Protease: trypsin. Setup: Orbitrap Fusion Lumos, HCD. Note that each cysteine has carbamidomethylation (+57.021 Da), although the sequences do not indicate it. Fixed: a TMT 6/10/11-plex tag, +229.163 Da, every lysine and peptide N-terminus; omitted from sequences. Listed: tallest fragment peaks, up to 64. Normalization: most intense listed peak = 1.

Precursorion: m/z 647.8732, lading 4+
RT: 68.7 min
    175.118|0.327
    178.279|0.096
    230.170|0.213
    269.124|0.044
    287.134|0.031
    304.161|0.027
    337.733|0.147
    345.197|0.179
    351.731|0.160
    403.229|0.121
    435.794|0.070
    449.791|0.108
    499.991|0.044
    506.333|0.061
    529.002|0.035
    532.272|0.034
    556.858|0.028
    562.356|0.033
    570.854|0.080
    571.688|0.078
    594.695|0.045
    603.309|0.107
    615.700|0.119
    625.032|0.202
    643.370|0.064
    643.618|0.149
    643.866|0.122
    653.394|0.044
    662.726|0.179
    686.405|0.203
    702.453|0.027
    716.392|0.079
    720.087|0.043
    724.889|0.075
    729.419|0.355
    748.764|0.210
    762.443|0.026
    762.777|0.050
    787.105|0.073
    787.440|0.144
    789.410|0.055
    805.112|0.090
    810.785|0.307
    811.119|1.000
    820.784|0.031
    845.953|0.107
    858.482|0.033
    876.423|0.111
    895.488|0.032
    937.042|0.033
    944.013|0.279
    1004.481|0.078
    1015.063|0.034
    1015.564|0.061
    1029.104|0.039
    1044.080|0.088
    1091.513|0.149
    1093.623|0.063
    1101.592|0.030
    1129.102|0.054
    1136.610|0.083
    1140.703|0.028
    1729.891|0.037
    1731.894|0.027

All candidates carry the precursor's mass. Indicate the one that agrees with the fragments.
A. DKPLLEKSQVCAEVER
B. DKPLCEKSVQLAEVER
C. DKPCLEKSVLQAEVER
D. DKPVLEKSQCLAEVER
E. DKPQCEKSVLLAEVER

D, sequence DKPVLEKSQCLAEVER.

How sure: very strong
Assignments: y1 at 175.118 | intact tag at 230.170 | y2-NH3 at 287.134 | y2 at 304.161 | b1 at 345.197 | b2(2+) at 351.731 | y3 at 403.229 | b4(2+) at 449.791 | b7(3+) at 499.991 | b5(2+) at 506.333 | b8(3+) at 529.002 | y4 at 532.272 | b6(2+) at 570.854 | b9(3+) at 571.688 | y5 at 603.309 | b10(3+) at 625.032 | p-H2O(4+) at 643.370 | p-NH3(4+) at 643.618 | p-NH3(4+)+i at 643.866 | b11(3+) at 662.726 | b12(3+) at 686.405 | b2 at 702.453 | y6 at 716.392 | y10(2+) at 724.889 | b13(3+) at 729.419 | y15(3+) at 748.764 | b14(3+) at 762.443 | b14(3+)+i at 762.777 | y11(2+) at 789.410 | y12(2+) at 845.953 | y7 at 876.423 | y13(2+) at 895.488 | b10(2+) at 937.042 | y14(2+) at 944.013 | y8 at 1004.481 | b12(2+) at 1029.104 | y9 at 1091.513 | b13(2+) at 1093.623 | b6 at 1140.703